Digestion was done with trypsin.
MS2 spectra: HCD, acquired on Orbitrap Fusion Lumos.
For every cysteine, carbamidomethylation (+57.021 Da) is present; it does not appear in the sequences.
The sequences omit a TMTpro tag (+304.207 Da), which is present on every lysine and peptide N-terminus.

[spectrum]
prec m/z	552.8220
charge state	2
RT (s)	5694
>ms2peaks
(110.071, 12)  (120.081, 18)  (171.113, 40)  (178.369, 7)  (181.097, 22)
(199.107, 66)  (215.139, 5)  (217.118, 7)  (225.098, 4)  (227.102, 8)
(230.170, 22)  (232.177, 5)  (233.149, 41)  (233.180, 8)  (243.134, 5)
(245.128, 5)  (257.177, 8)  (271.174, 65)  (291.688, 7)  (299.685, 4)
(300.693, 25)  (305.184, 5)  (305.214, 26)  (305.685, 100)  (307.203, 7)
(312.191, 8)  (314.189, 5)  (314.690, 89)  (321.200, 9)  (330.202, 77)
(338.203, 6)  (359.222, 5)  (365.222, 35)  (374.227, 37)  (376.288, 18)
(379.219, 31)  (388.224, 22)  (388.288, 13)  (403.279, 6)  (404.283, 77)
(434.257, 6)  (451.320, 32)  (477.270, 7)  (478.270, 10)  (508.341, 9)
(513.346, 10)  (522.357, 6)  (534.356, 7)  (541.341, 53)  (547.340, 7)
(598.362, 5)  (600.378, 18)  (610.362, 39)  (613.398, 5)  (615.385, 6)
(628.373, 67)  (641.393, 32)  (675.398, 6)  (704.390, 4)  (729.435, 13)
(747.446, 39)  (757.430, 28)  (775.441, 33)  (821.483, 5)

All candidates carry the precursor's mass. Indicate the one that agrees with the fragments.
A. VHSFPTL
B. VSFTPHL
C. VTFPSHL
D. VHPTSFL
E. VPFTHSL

Which one? A, VHSFPTL.

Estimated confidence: 95%
Peak identities: b1 = 404.283, y3 = 330.202, b3 = 628.373, internal PT = 199.107, b2 = 541.341, y2 = 233.149, internal PT-CO = 171.113, b3-H2O = 610.362, a4 = 747.446, b4 = 775.441, b4-H2O++ = 379.219, b4-H2O = 757.430, tag ion = 305.214, internal PT-H2O = 181.097, b4++ = 388.224, a3 = 600.378, a1 = 376.288, immonium F = 120.081, immonium H = 110.071, a2 = 513.346, b6-H2O++ = 478.270, y3-H2O = 312.191, y4 = 477.270, y2-H2O = 215.139, internal FP = 245.128, internal HS = 225.098